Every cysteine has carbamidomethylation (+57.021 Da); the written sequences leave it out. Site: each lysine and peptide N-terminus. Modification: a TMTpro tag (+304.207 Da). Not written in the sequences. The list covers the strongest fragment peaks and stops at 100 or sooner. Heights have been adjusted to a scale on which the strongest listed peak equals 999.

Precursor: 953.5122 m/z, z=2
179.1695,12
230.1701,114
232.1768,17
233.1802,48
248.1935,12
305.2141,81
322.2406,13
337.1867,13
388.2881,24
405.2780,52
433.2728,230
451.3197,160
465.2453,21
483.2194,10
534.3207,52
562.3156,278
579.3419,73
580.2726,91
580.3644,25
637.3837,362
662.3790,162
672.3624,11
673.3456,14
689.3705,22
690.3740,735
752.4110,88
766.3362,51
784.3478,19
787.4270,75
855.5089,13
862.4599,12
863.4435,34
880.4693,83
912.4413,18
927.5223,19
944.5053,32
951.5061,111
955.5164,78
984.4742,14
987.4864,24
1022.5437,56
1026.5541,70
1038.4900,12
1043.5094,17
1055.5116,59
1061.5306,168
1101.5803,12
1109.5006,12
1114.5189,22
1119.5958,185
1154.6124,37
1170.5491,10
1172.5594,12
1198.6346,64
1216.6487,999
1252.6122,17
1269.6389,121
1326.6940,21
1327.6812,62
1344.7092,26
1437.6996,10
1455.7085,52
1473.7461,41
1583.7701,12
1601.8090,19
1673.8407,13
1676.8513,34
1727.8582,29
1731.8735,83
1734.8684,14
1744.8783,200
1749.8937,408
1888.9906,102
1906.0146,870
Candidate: QEQPPAAQN[+0.9840]GEK
Match probability: 99%
Also possible: none
PTMs: deamidation on N9 | Molecular formula: C69[13C]14H134N18[15N]4O28 | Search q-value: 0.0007 | Protein: mRNA(cytosine(6666)) deaminase (APOBEC2, A0A9F2QAQ6) | Residues: 5-16 | Precursor neutral mass: 1905.010 Da | Order taken from the database: none
Fragment ions: 305.2141 is tag ion; 337.1867 is internal PPAA; 405.2780 is a1; 433.2728 is b1; 451.3197 is y1; 465.2453 is internal PPAAQ; 483.2194 is internal PAAQN[+0.9840]; 534.3207 is a2; 562.3156 is b2; 580.2726 is internal PPAAQN[+0.9840]; 580.3644 is y2; 637.3837 is y3; 662.3790 is a3; 672.3624 is b3-H2O; 673.3456 is b3-NH3; 690.3740 is b3; 752.4110 is y4; 787.4270 is b4; 862.4599 is y5-H2O; 863.4435 is y5-NH3; 880.4693 is y5; 927.5223 is a6; 944.5053 is p-H2O++; 951.5061 is y6; 955.5164 is b6; 1022.5437 is y7; 1026.5541 is b7; 1101.5803 is y8-H2O; 1119.5958 is y8; 1154.6124 is b8; 1198.6346 is y9-H2O; 1216.6487 is y9; 1252.6122 is b9-NH3; 1269.6389 is b9; 1326.6940 is y10-H2O; 1327.6812 is y10-NH3; 1344.7092 is y10; 1437.6996 is b11-H2O; 1455.7085 is b11; 1473.7461 is y11; 1906.0146 is p

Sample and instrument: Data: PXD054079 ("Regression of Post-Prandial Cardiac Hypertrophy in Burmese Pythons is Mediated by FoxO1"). The sample was sourced from Python bivittatus. Sample details: material: heart ventricle tissue; mixed: pooled feeding timepoints (TMT multiplex). Protein digestion was performed with trypsin. Spectra were acquired on Q Exactive HF-X. Fragment peaks have been charge-reduced to 1+ wherever their charge could be determined.